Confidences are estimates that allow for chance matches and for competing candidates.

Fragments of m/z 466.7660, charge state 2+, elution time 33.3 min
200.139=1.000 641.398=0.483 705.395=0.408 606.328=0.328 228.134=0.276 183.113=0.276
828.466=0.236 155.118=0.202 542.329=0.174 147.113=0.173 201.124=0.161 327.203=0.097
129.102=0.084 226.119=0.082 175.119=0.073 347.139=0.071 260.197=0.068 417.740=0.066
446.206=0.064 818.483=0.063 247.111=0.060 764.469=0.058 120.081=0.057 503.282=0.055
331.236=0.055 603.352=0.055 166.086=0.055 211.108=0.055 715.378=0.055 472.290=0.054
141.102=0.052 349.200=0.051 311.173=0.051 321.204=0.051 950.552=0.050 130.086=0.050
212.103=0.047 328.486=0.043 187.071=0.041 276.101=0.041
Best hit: NLVM(+15.99)QALK
Confidence: very strong
Mods: oxidation on M4
Monoisotopic mass: 931.5161 Da
Intensity explained: 65%
Bond coverage: 6 of 7
Protein: Uncharacterized protein (THSYN_31240, A0A2K8UIP1)
Neutral mass: 931.517 Da
Order not fixed by the main ion series: M4-Q5
Peak identities: y1-H2O at 129.102, y1-NH3 at 130.086, y1 at 147.113, a2 at 200.139, b2-NH3 at 211.108, b2 at 228.134, internal-VM(+15.99) at 247.111, y2 at 260.197, internal-M(+15.99)Q at 276.101, b3 at 327.203, y3 at 331.236, internal-M(+15.99)QA at 347.139, internal-VM(+15.99)QA at 446.206, y5-CH4SO at 542.329, y5 at 606.328, y6-CH4SO at 641.398, y6 at 705.395, y7 at 818.483

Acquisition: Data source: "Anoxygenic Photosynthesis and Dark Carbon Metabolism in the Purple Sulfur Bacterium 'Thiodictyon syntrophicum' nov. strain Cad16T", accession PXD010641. The sample was taken from Candidatus Thiodictyon syntrophicum str. Cad16. Conditions of this sample: strain: Cad16T; genome: GCA_002813775.1; material: cells from in situ dialysis bag culture; medium: autotrophic Pfennig's medium II; setting: Lake Cadagno chemocline, in situ. Protease for the digest: trypsin. Fragmentation was carried out by HCD, with Q Exactive as the instrument.